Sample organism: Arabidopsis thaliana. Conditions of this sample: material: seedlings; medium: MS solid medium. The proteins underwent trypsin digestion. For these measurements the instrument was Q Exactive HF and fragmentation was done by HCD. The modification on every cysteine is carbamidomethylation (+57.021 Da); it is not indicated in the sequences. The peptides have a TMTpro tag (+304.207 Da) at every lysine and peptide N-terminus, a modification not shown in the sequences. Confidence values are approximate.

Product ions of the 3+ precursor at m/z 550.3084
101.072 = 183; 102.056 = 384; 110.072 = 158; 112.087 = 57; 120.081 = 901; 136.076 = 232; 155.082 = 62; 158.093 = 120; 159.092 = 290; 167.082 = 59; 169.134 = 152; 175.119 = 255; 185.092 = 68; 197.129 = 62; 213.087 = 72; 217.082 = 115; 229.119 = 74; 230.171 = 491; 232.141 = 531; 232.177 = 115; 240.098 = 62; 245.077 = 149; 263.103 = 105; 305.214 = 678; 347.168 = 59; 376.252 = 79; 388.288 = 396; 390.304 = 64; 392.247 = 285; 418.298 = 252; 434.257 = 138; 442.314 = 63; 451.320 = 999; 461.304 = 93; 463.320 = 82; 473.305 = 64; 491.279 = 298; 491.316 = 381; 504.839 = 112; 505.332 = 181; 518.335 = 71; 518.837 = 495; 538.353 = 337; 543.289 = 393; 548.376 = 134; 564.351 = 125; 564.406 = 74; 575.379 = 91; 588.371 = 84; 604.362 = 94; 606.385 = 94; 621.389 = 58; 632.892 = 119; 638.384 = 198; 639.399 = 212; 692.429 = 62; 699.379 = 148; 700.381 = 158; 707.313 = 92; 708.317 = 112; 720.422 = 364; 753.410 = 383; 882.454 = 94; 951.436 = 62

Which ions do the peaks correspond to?
451.32,y_1 +K
538.35,y_2 +S
639.40,y_3 +T
392.25,b_1 +S
491.32,b_2 +V
638.38,b_3 +F
753.41,b_4 +D
882.45,b_5 +E
621.39,y_3-H2O
473.31,b_2-H2O
463.32,a_2
101.07,immonium Q
102.06,immonium E
120.08,immonium F
305.21,whole tag

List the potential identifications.
SVFDEQTSK
Conf.: high
Looks chimeric with: LSTNVQGVPVDGR (3+), giving y_1 175.12, y_2 232.14, y_3 347.17, b_2 505.33, y_5 543.29, y_7 699.38, b_4 720.42